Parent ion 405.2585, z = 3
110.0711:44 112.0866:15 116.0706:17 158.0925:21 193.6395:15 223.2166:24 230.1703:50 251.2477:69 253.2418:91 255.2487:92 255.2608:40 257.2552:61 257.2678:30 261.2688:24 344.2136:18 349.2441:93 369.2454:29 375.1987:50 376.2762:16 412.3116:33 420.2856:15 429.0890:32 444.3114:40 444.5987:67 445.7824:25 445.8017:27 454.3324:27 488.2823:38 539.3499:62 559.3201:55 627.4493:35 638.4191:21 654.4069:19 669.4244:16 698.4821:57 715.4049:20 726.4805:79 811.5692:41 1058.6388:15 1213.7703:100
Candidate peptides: {"[TMT6plex]-RIGVAIAER": "confident"}
Mods: a TMT 6/10/11-plex tag on the N-terminus | Elemental formula: C50[13C]4H97N16[15N]O14 | Mass error: +2.6 ppm | Species: Cyprinodon variegatus | Order not shown by the fragments: G3-V4, A7-R9
Explained peaks:
110.0711 44 ?
112.0866 15 immonium R-NH3
116.0706 17 ?
158.0925 21 y1-NH3
193.6395 15 b1^2
223.2166 24 ?
230.1703 50 whole tag
251.2477 69 ?
253.2418 91 ?
255.2487 92 ?
255.2608 40 ?
257.2552 61 ?
257.2678 30 ?
261.2688 24 ?
344.2136 18 ?
349.2441 93 ?
369.2454 29 ?
375.1987 50 y3
376.2762 16 ?
412.3116 33 ?
420.2856 15 b6^2
429.0890 32 ?
444.3114 40 ?
444.5987 67 ?
445.7824 25 ?
445.8017 27 ?
454.3324 27 ?
488.2823 38 y4
539.3499 62 b3-NH3
559.3201 55 y5
627.4493 35 ?
638.4191 21 b4-NH3
654.4069 19 ?
669.4244 16 ?
698.4821 57 a5
715.4049 20 y7
726.4805 79 b5
811.5692 41 ?
1058.6388 15 ?
1213.7703 100 ?

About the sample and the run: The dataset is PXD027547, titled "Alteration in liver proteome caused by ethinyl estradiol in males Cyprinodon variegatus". The sample derives from Cyprinodon variegatus. Recorded for this sample: run type: fraction series; material: liver; sex: male; TMT mix: 5 ethinyl estradiol 100 ng/L pools and 5 solvent control (DMSO) pools; time: 7 days exposure. The peptides result from digestion with trypsin. The mass spectrometer used for acquisition was LTQ Orbitrap Elite.